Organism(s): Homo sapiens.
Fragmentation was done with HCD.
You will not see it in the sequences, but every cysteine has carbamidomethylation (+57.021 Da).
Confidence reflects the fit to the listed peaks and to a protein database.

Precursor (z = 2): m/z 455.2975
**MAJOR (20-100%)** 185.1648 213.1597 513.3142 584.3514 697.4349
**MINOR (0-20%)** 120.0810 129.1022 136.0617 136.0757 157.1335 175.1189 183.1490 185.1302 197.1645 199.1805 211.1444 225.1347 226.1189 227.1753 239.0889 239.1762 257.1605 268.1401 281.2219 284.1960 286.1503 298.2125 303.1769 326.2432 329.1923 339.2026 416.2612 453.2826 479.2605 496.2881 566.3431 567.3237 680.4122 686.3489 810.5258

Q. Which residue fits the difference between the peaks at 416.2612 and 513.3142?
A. The gap is 97.0530, which matches proline (P), residue mass 97.0528.

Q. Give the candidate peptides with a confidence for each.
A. VILAPLQR
Conf.: 99%

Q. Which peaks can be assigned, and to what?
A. 697.4349: y6+, 185.1648: a2+, 513.3142: y4+, 213.1597: b2+, 584.3514: y5+, 257.1605: y4++, 496.2881: y4-NH3+, 175.1189: y1+, 326.2432: b3+, 286.1503: y2-NH3+, 339.2026: internal-PLQ, 185.1302: internal-LA, 157.1335: internal-LA-CO, 416.2612: y3+, 303.1769: y2+, 199.1805: internal-IL-CO, 227.1753: internal-IL, 183.1490: internal-PL-CO, 810.5258: y7+, 567.3237: y5-NH3+, 211.1444: internal-PL, 680.4122: y6-NH3+, 298.2125: internal-ILA

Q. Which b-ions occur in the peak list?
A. b2 and b3.